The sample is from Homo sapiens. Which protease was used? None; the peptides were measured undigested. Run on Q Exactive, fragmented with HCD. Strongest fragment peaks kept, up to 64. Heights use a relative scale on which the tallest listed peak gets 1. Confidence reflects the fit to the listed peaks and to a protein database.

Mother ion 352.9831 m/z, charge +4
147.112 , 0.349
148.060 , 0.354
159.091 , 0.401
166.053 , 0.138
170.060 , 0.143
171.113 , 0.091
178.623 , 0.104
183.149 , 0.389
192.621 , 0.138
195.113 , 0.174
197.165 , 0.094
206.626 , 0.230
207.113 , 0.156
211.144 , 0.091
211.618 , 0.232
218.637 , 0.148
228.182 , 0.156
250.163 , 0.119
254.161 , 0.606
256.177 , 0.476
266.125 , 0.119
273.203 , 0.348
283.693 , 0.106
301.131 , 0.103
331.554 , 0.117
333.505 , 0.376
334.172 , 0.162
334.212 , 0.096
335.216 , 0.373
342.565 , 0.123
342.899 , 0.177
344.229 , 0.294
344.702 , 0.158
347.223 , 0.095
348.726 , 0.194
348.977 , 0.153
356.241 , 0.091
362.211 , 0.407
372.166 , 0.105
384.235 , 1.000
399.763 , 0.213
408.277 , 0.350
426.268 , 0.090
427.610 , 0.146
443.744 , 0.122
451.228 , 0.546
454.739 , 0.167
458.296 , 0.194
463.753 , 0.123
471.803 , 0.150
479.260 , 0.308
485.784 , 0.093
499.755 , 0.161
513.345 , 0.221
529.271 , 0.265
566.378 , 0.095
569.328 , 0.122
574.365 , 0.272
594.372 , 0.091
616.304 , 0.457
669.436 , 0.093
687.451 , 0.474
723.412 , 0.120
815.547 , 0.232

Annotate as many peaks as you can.
147.112 y1 +K | 574.365 y5 | 687.451 y6 +L | 344.229 y6(2+) | 815.547 y7 +K | 408.277 y7(2+) | 513.345 y9(2+) +PI | 342.565 y9(3+) | 256.177 b2 +RV | 384.235 b3 +Q | 192.621 b3(2+) | 594.372 b5 +PI | 669.436 y6-H2O | 399.763 y7-NH3(2+) | 228.182 a2 | 356.241 a3 | 566.378 a5 | 348.726 p-NH3(4+) | 348.977 p-NH3(4+) M+1

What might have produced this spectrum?
RVQPIKLARVTK 99%

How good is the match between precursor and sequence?
Since the calculated m/z is 352.9832, the error works out to -0.4 ppm.

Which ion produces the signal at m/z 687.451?
Peak m/z 687.451 -> y6: the last 6 residues (LARVTK), charge 1+.

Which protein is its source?
Small ribosomal subunit protein eS28 (RPS28, P62857), residues 5 to 16.

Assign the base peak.
It is b3 at m/z 384.235: the first 3 residues (RVQ), charge 1+.